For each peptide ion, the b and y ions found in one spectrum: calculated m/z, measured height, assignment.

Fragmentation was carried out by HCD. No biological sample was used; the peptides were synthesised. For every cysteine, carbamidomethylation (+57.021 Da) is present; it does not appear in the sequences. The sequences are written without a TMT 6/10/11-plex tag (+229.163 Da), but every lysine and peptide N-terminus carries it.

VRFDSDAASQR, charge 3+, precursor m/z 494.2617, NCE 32
- 175.119, 51 <y1>
- 243.174, 12 <b2(2+)>
- 303.178, 5 <y2>
- 329.239, 3 <b1>
- 374.221, 100 <b4(2+)>
- 390.210, 18 <y3>
- 417.737, 4 <b5(2+)>
- 461.247, 27 <y4>
- 475.251, 96 <b6(2+)>
- 510.769, 23 <b7(2+)>
- 532.284, 94 <y5>
- 546.288, 35 <b8(2+)>
- 589.804, 24 <b9(2+)>
- 647.311, 22 <y6>
- 653.833, 19 <b10(2+)>
- 734.343, 64 <y7>
- 849.370, 9 <y8>
- 949.494, 5 <b6>
- 996.438, 7 <y9>
- 1020.531, 3 <b7>
- 1178.600, 3 <b9>

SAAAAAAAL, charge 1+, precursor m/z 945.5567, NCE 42
- 132.102, 1 <y1>
- 203.139, 1 <y2>
- 317.202, 47 <b1>
- 388.239, 73 <b2>
- 459.276, 100 <b3>
- 530.314, 91 <b4>
- 601.351, 55 <b5>
- 672.388, 21 <b6>
- 743.425, 4 <b7>

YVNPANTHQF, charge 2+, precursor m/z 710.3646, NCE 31
- 166.086, 10 <y1>
- 294.145, 10 <y2>
- 393.234, 23 <b1>
- 431.204, 26 <y3>
- 492.302, 29 <b2>
- 532.251, 11 <y4>
- 563.796, 41 <b8(2+)>
- 606.345, 74 <b3>
- 627.825, 67 <b9(2+)>
- 774.435, 46 <b5>
- 814.384, 13 <y7>
- 888.478, 62 <b6>
- 989.525, 100 <b7>
- 1126.584, 13 <b8>

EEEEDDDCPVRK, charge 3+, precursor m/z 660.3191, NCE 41
- 266.692, 1 <y2(2+)>
- 359.213, 17 <b1>
- 364.753, 11 <y4(2+)>
- 376.276, 26 <y1>
- 444.768, 100 <y5(2+)>
- 488.255, 14 <b2>
- 502.281, 27 <y6(2+)>
- 532.377, 1 <y2>
- 559.795, 15 <y7(2+)>
- 617.298, 21 <b3>
- 681.830, 3 <y9(2+)>
- 728.498, 3 <y4>
- 746.341, 18 <b4>
- 802.341, 3 <b11(2+)>
- 810.872, 6 <y11(2+)>
- 861.368, 21 <b5>
- 888.529, 5 <y5>
- 976.394, 22 <b6>
- 1003.556, 2 <y6>
- 1091.421, 38 <b7>
- 1118.583, 1 <y7>
- 1251.452, 6 <b8>
- 1447.573, 2 <b10>